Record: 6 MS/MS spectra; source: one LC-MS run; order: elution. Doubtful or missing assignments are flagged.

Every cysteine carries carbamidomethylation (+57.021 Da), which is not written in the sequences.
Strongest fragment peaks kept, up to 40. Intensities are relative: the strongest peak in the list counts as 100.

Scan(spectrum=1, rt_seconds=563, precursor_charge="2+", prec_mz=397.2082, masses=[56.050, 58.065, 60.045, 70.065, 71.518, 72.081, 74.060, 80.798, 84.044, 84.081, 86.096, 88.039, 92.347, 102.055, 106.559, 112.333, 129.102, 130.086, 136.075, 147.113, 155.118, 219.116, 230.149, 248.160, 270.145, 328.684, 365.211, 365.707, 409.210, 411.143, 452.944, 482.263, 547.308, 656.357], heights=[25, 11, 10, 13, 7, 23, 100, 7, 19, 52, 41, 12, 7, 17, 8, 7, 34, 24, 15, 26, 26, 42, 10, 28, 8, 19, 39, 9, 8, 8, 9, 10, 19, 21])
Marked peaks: no ion series assigned
First choice: no confident match
Neutral mass: 792.402 Da

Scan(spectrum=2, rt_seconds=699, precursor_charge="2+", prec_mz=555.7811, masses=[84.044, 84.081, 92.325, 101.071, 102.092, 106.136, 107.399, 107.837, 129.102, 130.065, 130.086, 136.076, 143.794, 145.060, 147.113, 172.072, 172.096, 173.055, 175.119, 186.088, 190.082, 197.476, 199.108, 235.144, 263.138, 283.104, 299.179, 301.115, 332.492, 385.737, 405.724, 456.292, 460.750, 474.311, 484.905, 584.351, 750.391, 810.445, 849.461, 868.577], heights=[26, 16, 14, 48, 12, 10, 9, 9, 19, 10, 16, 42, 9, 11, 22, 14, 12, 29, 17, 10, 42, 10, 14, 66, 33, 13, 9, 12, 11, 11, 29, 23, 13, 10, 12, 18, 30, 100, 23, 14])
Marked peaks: no ion series assigned
First choice: unassigned
Neutral mass: 1109.548 Da

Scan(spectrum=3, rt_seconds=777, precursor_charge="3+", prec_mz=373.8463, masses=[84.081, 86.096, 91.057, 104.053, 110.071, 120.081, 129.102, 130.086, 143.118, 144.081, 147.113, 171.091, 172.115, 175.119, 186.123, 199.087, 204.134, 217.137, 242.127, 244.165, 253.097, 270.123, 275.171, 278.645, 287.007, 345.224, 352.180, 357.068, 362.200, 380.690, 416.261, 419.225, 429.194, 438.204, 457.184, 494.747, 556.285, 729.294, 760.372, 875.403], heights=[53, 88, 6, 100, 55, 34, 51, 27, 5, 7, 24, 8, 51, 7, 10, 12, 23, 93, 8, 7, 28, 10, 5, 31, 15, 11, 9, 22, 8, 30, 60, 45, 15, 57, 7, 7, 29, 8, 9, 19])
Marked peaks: no ion series assigned
First choice: unidentified
Neutral mass: 1118.517 Da

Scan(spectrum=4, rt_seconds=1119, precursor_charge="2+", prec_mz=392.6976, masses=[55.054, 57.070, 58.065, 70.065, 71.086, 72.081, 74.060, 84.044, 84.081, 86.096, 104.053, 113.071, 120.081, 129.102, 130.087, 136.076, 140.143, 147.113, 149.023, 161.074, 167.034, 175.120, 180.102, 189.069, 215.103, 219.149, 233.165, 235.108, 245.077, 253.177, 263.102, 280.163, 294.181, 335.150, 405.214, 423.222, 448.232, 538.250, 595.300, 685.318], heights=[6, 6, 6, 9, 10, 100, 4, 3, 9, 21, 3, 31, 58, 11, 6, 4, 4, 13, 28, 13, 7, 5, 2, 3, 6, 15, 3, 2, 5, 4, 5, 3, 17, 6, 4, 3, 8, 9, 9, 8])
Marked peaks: no ion series assigned
First choice: none found
Neutral mass: 783.381 Da

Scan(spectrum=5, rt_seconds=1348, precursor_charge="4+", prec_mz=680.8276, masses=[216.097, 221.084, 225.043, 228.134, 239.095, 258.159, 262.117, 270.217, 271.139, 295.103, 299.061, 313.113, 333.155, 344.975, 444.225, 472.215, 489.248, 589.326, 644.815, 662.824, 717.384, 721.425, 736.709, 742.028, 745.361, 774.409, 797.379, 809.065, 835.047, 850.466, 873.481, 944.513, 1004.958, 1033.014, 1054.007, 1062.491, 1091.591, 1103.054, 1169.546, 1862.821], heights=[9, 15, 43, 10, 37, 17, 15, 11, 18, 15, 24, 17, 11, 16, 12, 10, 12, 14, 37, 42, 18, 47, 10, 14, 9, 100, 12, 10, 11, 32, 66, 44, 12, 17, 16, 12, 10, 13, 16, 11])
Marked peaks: no ion series assigned
First choice: unknown
Neutral mass: 2719.281 Da

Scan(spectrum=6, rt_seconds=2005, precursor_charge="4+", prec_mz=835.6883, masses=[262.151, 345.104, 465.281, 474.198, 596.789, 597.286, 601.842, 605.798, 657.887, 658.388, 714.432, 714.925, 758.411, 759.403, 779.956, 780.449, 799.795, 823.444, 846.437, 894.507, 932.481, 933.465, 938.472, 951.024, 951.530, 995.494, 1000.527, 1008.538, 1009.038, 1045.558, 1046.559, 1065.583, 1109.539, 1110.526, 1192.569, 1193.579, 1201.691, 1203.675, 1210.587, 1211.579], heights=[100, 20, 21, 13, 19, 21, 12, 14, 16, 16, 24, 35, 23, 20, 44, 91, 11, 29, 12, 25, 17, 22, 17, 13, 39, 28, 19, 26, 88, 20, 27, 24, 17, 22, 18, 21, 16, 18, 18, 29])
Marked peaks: no ion series assigned
First choice: none found
Neutral mass: 3338.724 Da

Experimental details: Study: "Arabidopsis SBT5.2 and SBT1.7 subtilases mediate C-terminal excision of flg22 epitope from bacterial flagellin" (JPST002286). The study sought Arabidopsis apoplastic proteases that cleave bacterial flagellin at the C-terminus of the flg22 epitope. Proteins secreted into submerged culture medium were separated by native two-dimensional electrophoresis, active gel pieces were found with a fluorescence-quenching substrate and identified by in-gel digestion proteomics. Flagellin digests made with medium from wild-type and subtilase mutant plants were compared, and the leaf apoplast proteome was compared with the submerged culture medium proteome. Digestion enzyme: trypsin. Setup: Q Exactive, HCD.